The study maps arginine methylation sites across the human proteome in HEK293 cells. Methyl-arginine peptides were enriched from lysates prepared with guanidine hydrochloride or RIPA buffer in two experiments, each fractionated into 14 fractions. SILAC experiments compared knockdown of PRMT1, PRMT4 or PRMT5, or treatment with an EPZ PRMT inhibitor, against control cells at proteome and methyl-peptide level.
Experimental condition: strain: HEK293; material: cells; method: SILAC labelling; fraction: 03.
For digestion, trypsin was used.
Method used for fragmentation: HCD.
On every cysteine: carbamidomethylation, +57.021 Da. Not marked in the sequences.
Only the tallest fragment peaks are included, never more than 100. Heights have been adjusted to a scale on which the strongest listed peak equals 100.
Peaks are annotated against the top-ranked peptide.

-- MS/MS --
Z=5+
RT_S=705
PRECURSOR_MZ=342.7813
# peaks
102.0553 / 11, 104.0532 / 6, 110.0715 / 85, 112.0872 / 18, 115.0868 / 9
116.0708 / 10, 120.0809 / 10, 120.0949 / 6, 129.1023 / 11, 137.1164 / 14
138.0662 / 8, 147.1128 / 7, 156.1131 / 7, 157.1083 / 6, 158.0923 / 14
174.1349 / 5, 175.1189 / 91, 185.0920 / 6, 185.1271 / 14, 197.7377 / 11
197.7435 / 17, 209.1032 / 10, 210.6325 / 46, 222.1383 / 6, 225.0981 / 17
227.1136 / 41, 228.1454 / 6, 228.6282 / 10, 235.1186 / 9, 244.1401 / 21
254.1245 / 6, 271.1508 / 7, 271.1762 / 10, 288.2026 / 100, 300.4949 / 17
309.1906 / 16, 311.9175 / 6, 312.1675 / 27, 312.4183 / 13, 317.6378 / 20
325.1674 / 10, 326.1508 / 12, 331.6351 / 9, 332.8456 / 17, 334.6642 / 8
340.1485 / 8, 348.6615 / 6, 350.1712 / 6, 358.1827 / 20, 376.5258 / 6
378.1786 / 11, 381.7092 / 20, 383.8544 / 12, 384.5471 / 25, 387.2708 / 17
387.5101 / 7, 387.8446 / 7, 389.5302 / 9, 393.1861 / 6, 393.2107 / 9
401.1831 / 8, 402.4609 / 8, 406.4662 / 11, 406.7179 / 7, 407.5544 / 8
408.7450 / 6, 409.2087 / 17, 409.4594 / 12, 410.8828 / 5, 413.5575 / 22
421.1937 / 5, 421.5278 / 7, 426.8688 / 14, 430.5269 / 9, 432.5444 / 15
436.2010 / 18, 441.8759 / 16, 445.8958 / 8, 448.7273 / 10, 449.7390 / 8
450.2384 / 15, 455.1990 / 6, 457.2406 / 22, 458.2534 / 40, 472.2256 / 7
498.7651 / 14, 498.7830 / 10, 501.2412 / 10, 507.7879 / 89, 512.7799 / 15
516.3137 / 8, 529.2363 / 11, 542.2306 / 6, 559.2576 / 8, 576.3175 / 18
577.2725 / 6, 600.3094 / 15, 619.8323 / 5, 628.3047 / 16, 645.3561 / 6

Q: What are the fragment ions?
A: 175.1189 (y1+); 288.2026 (y2+); 387.2708 (y3+); 516.3137 (y4+); 645.3561 (y5+); 458.2534 (y7++); 507.7879 (y8++); 576.3175 (y9++); 384.5471 (y9+++); 619.8323 (y10++); 413.5575 (y10+++); 244.1401 (b2+); 358.1827 (b3+); 472.2256 (b4+); 559.2576 (b5+); 348.6615 (b6++); 441.8759 (b11+++); 157.1083 (y1-H2O+); 158.0923 (y1-NH3+); 271.1762 (y2-NH3+); 449.7390 (y7-NH3++); 498.7830 (y8-H2O++); 227.1136 (b2-NH3+); 455.1990 (b4-NH3+); 542.2306 (b5-NH3+); 340.1485 (b6-NH3++); 225.0981 (SH internal); 271.1508 (RN internal); 529.2363 (NREE internal); 102.0553 (immonium E); 110.0715 (immonium H); 112.0872 (immonium R-NH3)

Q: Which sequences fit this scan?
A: SRNNSHVNREEVIR
Reliability: 99%